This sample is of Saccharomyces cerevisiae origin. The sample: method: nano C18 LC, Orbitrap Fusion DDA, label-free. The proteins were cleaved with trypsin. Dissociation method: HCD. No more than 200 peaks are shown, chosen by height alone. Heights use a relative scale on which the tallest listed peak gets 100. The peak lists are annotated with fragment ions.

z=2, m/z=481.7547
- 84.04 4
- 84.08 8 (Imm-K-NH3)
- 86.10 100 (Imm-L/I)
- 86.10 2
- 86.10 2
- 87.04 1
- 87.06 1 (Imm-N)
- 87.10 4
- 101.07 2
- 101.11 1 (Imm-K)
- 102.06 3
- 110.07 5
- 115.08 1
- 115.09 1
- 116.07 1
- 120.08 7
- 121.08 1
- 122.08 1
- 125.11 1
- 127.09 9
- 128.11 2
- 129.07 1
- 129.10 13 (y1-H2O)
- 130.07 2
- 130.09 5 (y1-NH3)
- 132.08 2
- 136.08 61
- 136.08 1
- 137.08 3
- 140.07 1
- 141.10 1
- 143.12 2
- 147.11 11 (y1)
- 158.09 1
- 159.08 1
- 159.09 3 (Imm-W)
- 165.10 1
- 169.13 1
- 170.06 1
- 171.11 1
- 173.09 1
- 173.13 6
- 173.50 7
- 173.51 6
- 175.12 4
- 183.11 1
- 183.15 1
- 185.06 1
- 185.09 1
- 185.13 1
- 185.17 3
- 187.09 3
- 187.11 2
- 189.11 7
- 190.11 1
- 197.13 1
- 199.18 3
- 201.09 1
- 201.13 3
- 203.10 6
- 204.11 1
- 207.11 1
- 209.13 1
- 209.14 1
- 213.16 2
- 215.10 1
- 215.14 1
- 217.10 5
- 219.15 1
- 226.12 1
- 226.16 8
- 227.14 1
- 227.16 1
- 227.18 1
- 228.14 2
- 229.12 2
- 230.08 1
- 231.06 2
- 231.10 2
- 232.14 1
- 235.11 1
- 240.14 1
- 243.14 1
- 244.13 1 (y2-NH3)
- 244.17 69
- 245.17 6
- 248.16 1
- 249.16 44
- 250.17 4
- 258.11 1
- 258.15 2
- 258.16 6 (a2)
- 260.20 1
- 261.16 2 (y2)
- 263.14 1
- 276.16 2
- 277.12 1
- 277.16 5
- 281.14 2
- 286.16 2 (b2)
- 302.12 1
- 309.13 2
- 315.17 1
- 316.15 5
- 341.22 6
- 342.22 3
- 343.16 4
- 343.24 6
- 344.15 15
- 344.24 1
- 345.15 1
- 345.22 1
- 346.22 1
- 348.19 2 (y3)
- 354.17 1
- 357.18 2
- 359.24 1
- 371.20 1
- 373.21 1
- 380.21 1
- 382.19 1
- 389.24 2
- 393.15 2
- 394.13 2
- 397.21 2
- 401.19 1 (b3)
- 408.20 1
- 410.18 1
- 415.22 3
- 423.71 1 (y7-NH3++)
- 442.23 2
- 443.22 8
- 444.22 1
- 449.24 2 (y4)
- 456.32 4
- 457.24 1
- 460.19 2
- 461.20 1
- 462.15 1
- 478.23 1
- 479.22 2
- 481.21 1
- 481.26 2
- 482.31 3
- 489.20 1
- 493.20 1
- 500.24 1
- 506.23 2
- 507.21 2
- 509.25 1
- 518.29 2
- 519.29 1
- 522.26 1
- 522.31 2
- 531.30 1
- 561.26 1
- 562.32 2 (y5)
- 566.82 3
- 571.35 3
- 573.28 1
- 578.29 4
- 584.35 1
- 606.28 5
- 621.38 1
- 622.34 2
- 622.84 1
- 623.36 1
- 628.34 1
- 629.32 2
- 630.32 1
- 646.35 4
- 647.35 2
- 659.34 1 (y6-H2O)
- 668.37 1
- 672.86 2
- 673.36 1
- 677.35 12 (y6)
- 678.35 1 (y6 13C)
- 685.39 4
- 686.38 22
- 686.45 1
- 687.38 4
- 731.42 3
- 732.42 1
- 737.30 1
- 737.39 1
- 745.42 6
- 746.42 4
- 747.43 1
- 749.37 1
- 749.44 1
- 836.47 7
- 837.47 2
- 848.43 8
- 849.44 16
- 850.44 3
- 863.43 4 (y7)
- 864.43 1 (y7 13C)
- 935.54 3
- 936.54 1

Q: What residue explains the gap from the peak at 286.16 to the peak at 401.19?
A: The peaks are 115.03 apart, matching aspartate (D) with residue mass 115.03.

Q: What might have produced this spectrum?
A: VWDLTSNK
Confidence: 99%

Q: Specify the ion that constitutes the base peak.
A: The peak at m/z 86.10 is Imm-L/I: the immonium ion of leucine or isoleucine.

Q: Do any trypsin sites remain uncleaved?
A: None.